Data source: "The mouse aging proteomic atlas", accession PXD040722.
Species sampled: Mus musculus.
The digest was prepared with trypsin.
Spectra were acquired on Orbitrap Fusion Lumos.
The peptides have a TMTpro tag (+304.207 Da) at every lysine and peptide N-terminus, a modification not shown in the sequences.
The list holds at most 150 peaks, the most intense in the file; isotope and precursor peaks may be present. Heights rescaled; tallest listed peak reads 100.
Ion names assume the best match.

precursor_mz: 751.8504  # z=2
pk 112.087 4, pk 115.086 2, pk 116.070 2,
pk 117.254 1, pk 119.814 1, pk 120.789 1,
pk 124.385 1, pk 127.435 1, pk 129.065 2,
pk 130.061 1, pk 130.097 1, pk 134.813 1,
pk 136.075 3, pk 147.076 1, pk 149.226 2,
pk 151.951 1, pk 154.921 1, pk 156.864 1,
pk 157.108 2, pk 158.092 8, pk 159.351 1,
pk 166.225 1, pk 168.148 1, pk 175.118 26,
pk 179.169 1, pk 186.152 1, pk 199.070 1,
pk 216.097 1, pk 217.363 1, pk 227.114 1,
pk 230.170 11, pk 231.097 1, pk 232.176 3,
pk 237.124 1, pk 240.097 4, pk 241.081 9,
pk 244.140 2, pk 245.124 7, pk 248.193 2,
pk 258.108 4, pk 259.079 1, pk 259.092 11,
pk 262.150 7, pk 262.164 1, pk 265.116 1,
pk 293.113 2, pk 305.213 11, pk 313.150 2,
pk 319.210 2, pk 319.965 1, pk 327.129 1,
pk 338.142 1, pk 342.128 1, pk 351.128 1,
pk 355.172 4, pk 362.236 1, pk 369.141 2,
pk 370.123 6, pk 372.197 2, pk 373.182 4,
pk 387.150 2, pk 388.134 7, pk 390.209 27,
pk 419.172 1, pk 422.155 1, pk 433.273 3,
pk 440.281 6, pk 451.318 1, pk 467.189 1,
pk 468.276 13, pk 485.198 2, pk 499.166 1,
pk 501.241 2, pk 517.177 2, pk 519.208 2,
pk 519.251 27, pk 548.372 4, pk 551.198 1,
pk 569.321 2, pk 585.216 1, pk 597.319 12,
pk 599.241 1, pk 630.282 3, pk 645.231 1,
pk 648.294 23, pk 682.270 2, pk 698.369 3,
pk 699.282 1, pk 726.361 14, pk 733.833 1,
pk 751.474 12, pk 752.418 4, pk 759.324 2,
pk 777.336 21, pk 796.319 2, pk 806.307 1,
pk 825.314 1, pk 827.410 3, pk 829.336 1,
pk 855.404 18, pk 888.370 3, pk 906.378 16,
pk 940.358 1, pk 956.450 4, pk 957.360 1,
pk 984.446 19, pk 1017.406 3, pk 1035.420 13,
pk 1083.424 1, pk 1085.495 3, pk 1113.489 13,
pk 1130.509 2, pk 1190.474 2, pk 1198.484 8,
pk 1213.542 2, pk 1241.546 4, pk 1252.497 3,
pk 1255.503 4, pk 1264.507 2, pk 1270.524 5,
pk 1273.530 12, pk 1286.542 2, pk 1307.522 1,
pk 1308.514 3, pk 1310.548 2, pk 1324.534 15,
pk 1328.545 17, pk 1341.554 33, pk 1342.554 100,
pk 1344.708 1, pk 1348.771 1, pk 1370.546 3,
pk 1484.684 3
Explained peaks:
mz,ion
112.087,imm. R-NH3
136.075,imm. Y
157.108,y1-H2O
158.092,y1-NH3
175.118,y1
216.097,int(QS)
231.097,int(EE-CO)
240.097,int(EQ-H2O)
241.081,int(EE-H2O)
244.140,y2-H2O
245.124,y2-NH3
258.108,int(EQ)
259.092,int(EE)
262.150,y2
305.213,tag ion
369.141,int(EEQ-H2O)
370.123,int(EEE-H2O)
372.197,y3-H2O
373.182,y3-NH3
387.150,int(EEQ)
388.134,int(EEE)
390.209,y3
440.281,a1
468.276,b1
501.241,y4-H2O
517.177,int(EEEE)
519.251,y4
569.321,a2
597.319,b2
630.282,y5-H2O
648.294,y5
698.369,a3
726.361,b3
759.324,y6-H2O
777.336,y6
827.410,a4
855.404,b4
888.370,y7-H2O
906.378,y7
956.450,a5
984.446,b5
1017.406,y8-H2O
1035.420,y8
1085.495,a6
1113.489,b6
1241.546,b7
Hits:
  YEEEEEQSR (confidence 0.99)
Modifications: only the fixed ones; Elemental formula: C56[13C]7H96N14[15N]2O26; Precursor mass error: +0.3 ppm; Matched intensity: 53%; Residues the ladder does not order: none